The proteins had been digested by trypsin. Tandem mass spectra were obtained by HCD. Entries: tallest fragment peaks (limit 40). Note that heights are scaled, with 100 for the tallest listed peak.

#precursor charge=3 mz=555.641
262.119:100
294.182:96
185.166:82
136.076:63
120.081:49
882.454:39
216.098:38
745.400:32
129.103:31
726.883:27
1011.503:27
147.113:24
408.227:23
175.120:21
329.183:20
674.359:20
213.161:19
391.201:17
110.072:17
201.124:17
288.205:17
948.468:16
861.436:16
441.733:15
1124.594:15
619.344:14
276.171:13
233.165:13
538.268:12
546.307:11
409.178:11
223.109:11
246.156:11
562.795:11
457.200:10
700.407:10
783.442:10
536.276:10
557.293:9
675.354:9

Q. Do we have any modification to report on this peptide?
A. No, none.

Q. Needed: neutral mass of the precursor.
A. 1663.901 Da, which is the difference m/z − 1.00728 multiplied by 3.

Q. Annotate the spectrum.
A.
175.120 → y1 +R
246.156 → y2 +A
546.307 → y5 +TQA
674.359 → y6 +Q
745.400 → y7 +A
882.454 → y8 +H
441.733 → y8^2
1011.503 → y9 +E
1124.594 → y10 +L
562.795 → y10^2
619.344 → y11^2 +L
726.883 → y13^2 +SQ
213.161 → b2 +LV
185.166 → a2
329.183 → int. SQL
110.072 → H immonium

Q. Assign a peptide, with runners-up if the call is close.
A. LVSQLLEHAQTQAAR, near certain

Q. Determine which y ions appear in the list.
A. y1, y2, y5, y6, y7, y8, y9, y10, y11 and y13.

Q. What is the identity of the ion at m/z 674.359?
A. The ion at m/z 674.359 is y6, corresponding to the last 6 residues (QTQAAR), charge 1+.

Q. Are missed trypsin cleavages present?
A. The peptide contains none.